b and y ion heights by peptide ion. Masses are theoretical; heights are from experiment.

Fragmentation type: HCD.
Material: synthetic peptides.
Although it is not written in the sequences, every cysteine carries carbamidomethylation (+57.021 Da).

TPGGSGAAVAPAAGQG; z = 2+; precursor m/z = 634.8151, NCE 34
199.108	5	b2
204.098	37	y2
256.129	3	b3
261.119	21	y3
313.151	6	b4
332.156	15	y4
400.183	6	b5
403.194	3	y5
457.204	2	b6
500.246	80	y6
528.241	16	b7
571.283	35	y7
599.278	49	b8
670.352	18	y8
698.347	63	b9
741.389	6	y9
769.384	100	b10
866.437	3	b11
937.474	18	b12
1008.511	5	b13
1065.532	3	b14

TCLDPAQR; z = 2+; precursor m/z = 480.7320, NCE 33
175.119	13	y1
236.137	2	y4^2+
262.086	38	b2
303.178	1	y2
374.215	2	y3
375.170	3	b3
430.208	6	y7^2+
471.267	100	y4
490.197	3	b4
586.294	23	y5
699.378	36	y6
859.409	3	y7

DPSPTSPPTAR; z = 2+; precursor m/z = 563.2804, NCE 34
175.119	10	y1
213.087	50	b2
246.156	2	y2
271.158	16	y5^2+
300.119	55	b3
314.674	2	y6^2+
347.204	2	y3
397.172	2	b4
413.725	66	y8^2+
444.257	13	y4
457.241	7	y9^2+
498.219	2	b5
505.767	4	y10^2+
541.309	84	y5
585.251	2	b6
628.341	47	y6
729.389	33	y7
826.442	100	y8
913.474	27	y9
1010.527	1	y10

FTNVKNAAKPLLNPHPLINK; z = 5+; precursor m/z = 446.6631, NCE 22
147.113	11	y1
249.123	25	b2
261.156	8	y2
292.692	100	y5^2+
295.668	6	b5^2+
352.690	2	b6^2+
361.221	7	y6^2+
363.166	13	b3
388.208	5	b7^2+
395.564	2	b11^3+
409.748	23	y7^2+
419.256	64	y11^3+
423.727	3	b8^2+
461.954	5	y12^3+
462.235	11	b4
466.769	9	y8^2+
471.273	5	b13^3+
485.633	8	y13^3+
487.324	8	y4
487.775	6	b9^2+
509.312	17	y14^3+
523.311	13	y9^2+
536.301	3	b10^2+
547.326	56	y15^3+
549.311	19	b15^3+
579.853	5	y10^2+
584.377	45	y5
590.025	6	y16^3+
592.843	4	b11^2+
619.356	11	b17^3+
623.047	4	y17^3+
628.380	43	y11^2+
649.385	3	b12^2+
657.051	8	b18^3+
706.406	9	b13^2+
754.933	3	b14^2+
846.447	4	b8

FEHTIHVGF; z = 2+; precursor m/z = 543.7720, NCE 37
166.086	83	y1
223.108	100	y2
277.118	15	b2
322.176	14	y3
383.188	80	b6^2+
405.716	41	y7^2+
414.177	42	b3
459.235	62	y4
470.238	6	y8^2+
515.225	65	b4
572.319	21	y5
628.309	53	b5
673.367	26	y6
765.368	58	b6
810.426	20	y7

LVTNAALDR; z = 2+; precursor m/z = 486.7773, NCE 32
175.119	13	y1
213.160	19	b2
290.146	3	y2
314.207	2	b3
330.177	1	y6^2+
380.701	1	y7^2+
403.230	11	y3
428.250	1	b4
430.235	1	y8^2+
474.267	17	y4
499.287	1	b5
545.304	19	y5
659.347	20	y6
760.395	100	y7
859.463	9	y8

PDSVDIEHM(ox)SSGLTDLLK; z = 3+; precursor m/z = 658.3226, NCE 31
147.113	71	y1
187.144	3	y3^2+
213.087	100	b2
260.197	46	y2
300.119	50	b3
373.281	39	y3
399.187	10	b4
447.204	43	b8^2+
488.308	11	y4
514.214	35	b5
520.721	17	b9^2+
540.784	3	y10^2+
589.356	16	y5
609.313	55	y11^2+
636.264	11	b12^2+
673.835	13	y12^2+
730.377	34	y13^2+
743.330	4	b14^2+
759.461	27	y7
787.890	46	y14^2+
800.843	56	b15^2+
837.424	26	y15^2+
846.493	25	y8
857.385	4	b16^2+
880.940	85	y16^2+
893.400	8	b8
933.525	68	y9
938.454	95	y17^2+
1080.561	23	y10
1217.620	12	y11
1346.662	4	y12

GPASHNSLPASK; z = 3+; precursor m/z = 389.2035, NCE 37
147.113	41	y1
155.081	26	b2
201.621	22	y4^2+
226.119	6	b3
234.145	94	y2
305.182	38	y3
402.235	100	y4
427.230	14	y8^2+
450.210	3	b5
470.746	5	y9^2+
515.319	4	y5
602.351	9	y6
651.284	4	b7
716.394	12	y7

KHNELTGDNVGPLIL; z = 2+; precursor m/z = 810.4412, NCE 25
245.186	13	y2
266.161	4	b2
380.204	2	b3
455.323	16	y4
505.239	3	b9^2+
509.247	3	b4
512.344	15	y5
554.773	3	b10^2+
583.283	17	b11^2+
611.413	3	y6
622.331	7	b5
631.810	31	b12^2+
688.352	100	b13^2+
723.378	8	b6
725.456	2	y7
744.894	97	b14^2+
895.427	6	b8
998.552	2	y10
1009.470	6	b9
1108.538	25	b10
1165.560	21	b11
1375.696	5	b13

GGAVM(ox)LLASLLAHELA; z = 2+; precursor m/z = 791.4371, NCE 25
186.087	24	b3
203.139	8	y2
285.156	34	b4
332.182	4	y3
432.191	39	b5
469.241	31	y4
540.278	37	y5
545.275	57	b6
625.850	10	b13^2+
649.363	12	y12^2+
653.362	39	y6
658.359	68	b7
690.371	73	b14^2+
698.897	10	y13^2+
729.396	42	b8
746.913	35	b15^2+
766.446	22	y7
816.428	12	b9
853.478	66	y8
924.515	100	y9
929.512	10	b10
1037.599	70	y10
1042.597	10	b11
1113.634	5	b12
1150.683	44	y11
1250.693	4	b13
1297.718	42	y12
1379.735	7	b14

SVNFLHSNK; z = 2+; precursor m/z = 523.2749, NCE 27
147.113	6	y1
187.108	45	b2
261.156	6	y2
301.151	22	b3
348.188	19	y3
373.203	2	y6^2+
430.225	68	y7^2+
448.219	9	b4
450.222	1	b8^2+
479.759	12	y8^2+
485.247	39	y4
561.303	3	b5
598.331	27	y5
698.362	7	b6
745.399	28	y6
785.394	3	b7
859.442	100	y7
899.437	3	b8
958.510	1	y8

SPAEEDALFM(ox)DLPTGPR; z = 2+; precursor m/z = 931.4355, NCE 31
175.119	10	y1
185.092	39	b2
256.129	46	b3
272.172	8	y2
329.193	15	y3
385.172	40	b4
430.241	8	y4
514.214	22	b5
527.294	100	y5
629.241	25	b6
640.378	59	y6
700.278	24	b7
755.405	26	y7
813.362	19	b8
902.440	27	y8
1049.508	58	y9
1162.593	27	y10
1233.630	19	y11
1335.577	4	b12
1348.657	22	y12
1477.699	17	y13
1606.742	7	y14
1677.779	7	y15

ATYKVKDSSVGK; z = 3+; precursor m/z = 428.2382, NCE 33
147.113	30	y1
173.092	30	b2
204.134	93	y2
303.203	17	y3
360.698	9	y7^2+
390.235	18	y4
410.232	12	y8^2+
474.280	65	y9^2+
477.267	42	y5
555.811	61	y10^2+
563.319	7	b5
592.294	59	y6
606.335	32	y11^2+
720.389	73	y7
819.457	100	y8
947.552	22	y9